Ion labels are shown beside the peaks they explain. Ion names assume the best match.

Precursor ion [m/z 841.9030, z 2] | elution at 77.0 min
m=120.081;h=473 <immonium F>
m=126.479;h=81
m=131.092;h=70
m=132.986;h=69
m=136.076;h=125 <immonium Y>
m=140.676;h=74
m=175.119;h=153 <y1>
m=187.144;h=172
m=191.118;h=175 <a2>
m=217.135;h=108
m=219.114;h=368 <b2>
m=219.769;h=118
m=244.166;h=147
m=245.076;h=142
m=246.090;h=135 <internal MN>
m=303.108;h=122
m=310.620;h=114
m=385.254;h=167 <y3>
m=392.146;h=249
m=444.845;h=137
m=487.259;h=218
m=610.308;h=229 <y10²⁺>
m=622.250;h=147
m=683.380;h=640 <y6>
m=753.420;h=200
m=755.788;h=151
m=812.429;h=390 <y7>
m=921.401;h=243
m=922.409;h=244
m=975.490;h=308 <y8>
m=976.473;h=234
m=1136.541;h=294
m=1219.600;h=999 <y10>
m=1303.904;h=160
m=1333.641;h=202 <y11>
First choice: FAMNPFYEPNSPIR
Estimated confidence: confident
PTMs: none | Chemical formula: C78H111N19O21S | Theoretical neutral mass: 1681.7923 Da | Mass error: -0.5 ppm | Matched intensity: 56% | Precursor neutral mass: 1681.791 Da | Residues the ladder does not order: F1-A2, P5-F6, P9-S11, P12-I13

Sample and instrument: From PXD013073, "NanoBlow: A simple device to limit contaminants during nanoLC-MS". The biological material was derived from Mus musculus. The study tests a simple gas-curtain device (NanoBlow) that keeps contaminant ions out of the mass spectrometer inlet during nanoLC-MS. A mouse brain tryptic digest was injected repeatedly at two peptide loads to follow contaminant build-up and peptide identifications over many injections. Experimental condition: material: brain tryptic digest; dose: 100 ng peptide injected. The peptides come from proteins digested with trypsin. Spectra were acquired by HCD fragmentation; the instrument was Q Exactive.